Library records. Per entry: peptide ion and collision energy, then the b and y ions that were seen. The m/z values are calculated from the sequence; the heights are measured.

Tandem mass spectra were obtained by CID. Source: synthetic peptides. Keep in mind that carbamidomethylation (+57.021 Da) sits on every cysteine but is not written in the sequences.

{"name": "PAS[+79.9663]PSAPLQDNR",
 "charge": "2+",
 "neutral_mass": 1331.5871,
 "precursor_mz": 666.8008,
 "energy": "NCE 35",
 "msms": [[289.162, 21, "y2"], [336.096, 26, "b3"], [371.696, 2, "y6(2+)"], [404.189, 6, "y3"], [407.214, 4, "y7(2+)"], [499.257, 6, "y9(2+)"], [520.180, 2, "b5"], [532.247, 6, "y4"], [582.756, 3, "y10(2+)"], [591.217, 7, "b6"], [618.274, 100, "y11(2+)"], [645.331, 3, "y5"], [742.384, 87, "y6"], [813.421, 19, "y7"], [900.453, 2, "y8"], [929.413, 1, "b9"], [997.506, 54, "y9"], [1044.440, 12, "b10"], [1164.505, 3, "y10"]]}

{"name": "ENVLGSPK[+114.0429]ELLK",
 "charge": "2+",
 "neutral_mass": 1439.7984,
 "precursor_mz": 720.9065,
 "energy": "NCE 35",
 "msms": [[244.093, 8, "b2"], [260.197, 2, "y2"], [343.161, 19, "b3"], [373.281, 4, "y3"], [421.261, 3, "y6(2+)"], [456.245, 8, "b4"], [470.248, 1, "b8(2+)"], [493.287, 2, "y8(2+)"], [502.324, 6, "y4"], [513.267, 3, "b5"], [549.830, 9, "y9(2+)"], [591.312, 1, "b10(2+)"], [599.364, 9, "y10(2+)"], [600.299, 11, "b6"], [647.854, 2, "b11(2+)"], [656.385, 4, "y11(2+)"], [744.461, 2, "y5"], [841.514, 64, "y6"], [928.546, 26, "y7"], [939.489, 2, "b8"], [985.568, 100, "y8"], [1068.532, 2, "b9"], [1098.652, 35, "y9"], [1181.616, 2, "b10"], [1197.720, 4, "y10"], [1294.700, 5, "b11"]]}

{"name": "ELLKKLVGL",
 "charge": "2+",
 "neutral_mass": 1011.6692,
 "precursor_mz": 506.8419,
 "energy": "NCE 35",
 "msms": [[189.123, 12, "y2"], [243.134, 25, "b2"], [385.779, 50, "y7(2+)"], [441.295, 100, "b8(2+)"], [442.321, 62, "y8(2+)"], [484.313, 25, "b4"], [529.371, 38, "y5"], [657.466, 38, "y6"], [770.550, 50, "y7"], [824.560, 12, "b7"]]}

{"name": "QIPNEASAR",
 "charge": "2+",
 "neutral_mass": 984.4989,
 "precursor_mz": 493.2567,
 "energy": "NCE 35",
 "msms": [[242.150, 16, "b2"], [246.156, 1, "y2"], [333.188, 5, "y3"], [372.685, 100, "y7(2+)"], [404.225, 8, "y4"], [533.268, 1, "y5"], [647.311, 1, "y6"], [744.363, 59, "y7"]]}

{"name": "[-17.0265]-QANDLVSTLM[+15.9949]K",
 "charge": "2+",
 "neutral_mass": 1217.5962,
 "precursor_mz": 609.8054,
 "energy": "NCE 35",
 "msms": [[294.148, 2, "y2"], [407.232, 3, "y3"], [412.146, 16, "b4"], [508.280, 12, "y4"], [518.771, 1, "y9(2+)"], [525.230, 47, "b5"], [595.312, 100, "y5"], [624.299, 49, "b6"], [694.380, 28, "y6"], [711.331, 6, "b7"], [807.464, 2, "y7"], [925.463, 1, "b9"], [1072.498, 5, "b10"]]}

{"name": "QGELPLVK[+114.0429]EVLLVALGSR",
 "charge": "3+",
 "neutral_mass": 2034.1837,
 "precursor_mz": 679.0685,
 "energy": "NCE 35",
 "msms": [[216.632, 2, "y4(2+)"], [252.150, 1, "y5(2+)"], [262.151, 13, "y2"], [301.685, 4, "y6(2+)"], [315.130, 5, "b3"], [319.172, 57, "y3"], [358.227, 4, "y7(2+)"], [414.769, 3, "y8(2+)"], [428.214, 12, "b4"], [432.257, 51, "y4"], [464.303, 6, "y9(2+)"], [490.282, 3, "b8(2+)"], [503.294, 61, "y5"], [528.824, 3, "y10(2+)"], [554.803, 74, "b9(2+)"], [602.362, 69, "y6"], [604.338, 13, "b10(2+)"], [638.351, 14, "b6"], [649.893, 24, "y11(2+)"], [660.880, 100, "b11(2+)"], [699.427, 8, "y12(2+)"], [715.446, 36, "y7"], [717.422, 14, "b12(2+)"], [737.419, 30, "b7"], [755.969, 8, "y13(2+)"], [766.956, 4, "b13(2+)"], [802.475, 24, "b14(2+)"], [804.496, 28, "y14(2+)"], [828.530, 32, "y8"], [859.017, 24, "b15(2+)"], [861.038, 11, "y15(2+)"], [887.527, 11, "b16(2+)"], [925.559, 9, "y16(2+)"], [927.599, 7, "y9"], [979.557, 3, "b8"], [1056.641, 4, "y10"], [1108.600, 2, "b9"]]}

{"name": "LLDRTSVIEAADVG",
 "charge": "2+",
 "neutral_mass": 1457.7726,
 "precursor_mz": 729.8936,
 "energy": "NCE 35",
 "msms": [[290.135, 1, "y3"], [361.172, 1, "y4"], [432.209, 2, "y5"], [498.303, 1, "b4"], [514.293, 2, "b9(2+)"], [549.811, 8, "b10(2+)"], [561.251, 6, "y6"], [585.330, 9, "b11(2+)"], [599.351, 6, "b5"], [642.843, 100, "b12(2+)"], [674.336, 11, "y7"], [686.383, 3, "b6"], [692.378, 70, "b13(2+)"], [785.452, 13, "b7"], [898.536, 21, "b8"], [1027.578, 11, "b9"], [1098.615, 6, "b10"], [1169.652, 8, "b11"], [1284.679, 8, "b12"]]}

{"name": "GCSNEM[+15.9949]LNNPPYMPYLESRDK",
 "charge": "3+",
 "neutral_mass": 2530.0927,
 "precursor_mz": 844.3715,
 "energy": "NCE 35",
 "msms": [[374.203, 2, "y6(2+)"], [504.261, 30, "y8(2+)"], [505.273, 4, "y4"], [548.177, 2, "b5"], [569.782, 16, "y9(2+)"], [634.315, 5, "y5"], [651.313, 4, "y10(2+)"], [695.212, 2, "b6"], [699.840, 13, "y11(2+)"], [747.400, 4, "y6"], [748.366, 100, "y12(2+)"], [805.388, 25, "y13(2+)"], [808.296, 12, "b7"], [862.409, 15, "y14(2+)"], [910.463, 4, "y7"], [918.951, 14, "y15(2+)"], [922.339, 1, "b8"], [992.469, 17, "y16(2+)"], [1007.516, 5, "y8"], [1036.382, 12, "b9"], [1056.990, 5, "y17(2+)"], [1114.012, 13, "y18(2+)"], [1133.435, 2, "b10"], [1135.487, 2, "b19(2+)"], [1157.528, 33, "y19(2+)"], [1193.001, 2, "b20(2+)"], [1393.551, 3, "b12"], [1524.592, 4, "b13"]]}

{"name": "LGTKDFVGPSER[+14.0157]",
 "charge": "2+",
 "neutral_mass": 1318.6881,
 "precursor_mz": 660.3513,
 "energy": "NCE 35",
 "msms": [[189.135, 2, "y1"], [272.160, 3, "b3"], [318.177, 2, "y2"], [381.213, 1, "b7(2+)"], [400.255, 5, "b4"], [403.214, 2, "y7(2+)"], [405.209, 2, "y3"], [458.250, 1, "b9(2+)"], [460.727, 2, "y8(2+)"], [501.766, 2, "b10(2+)"], [502.262, 21, "y4"], [515.282, 18, "b5"], [524.775, 18, "y9(2+)"], [559.283, 100, "y5"], [566.288, 15, "b11(2+)"], [575.299, 17, "y10(2+)"], [603.809, 24, "y11(2+)"], [761.419, 46, "b7"], [805.420, 50, "y7"], [818.441, 13, "b8"], [915.493, 1, "b9"], [920.447, 65, "y8"], [1002.525, 1, "b10"], [1048.542, 4, "y9"], [1131.568, 7, "b11"], [1149.590, 2, "y10"]]}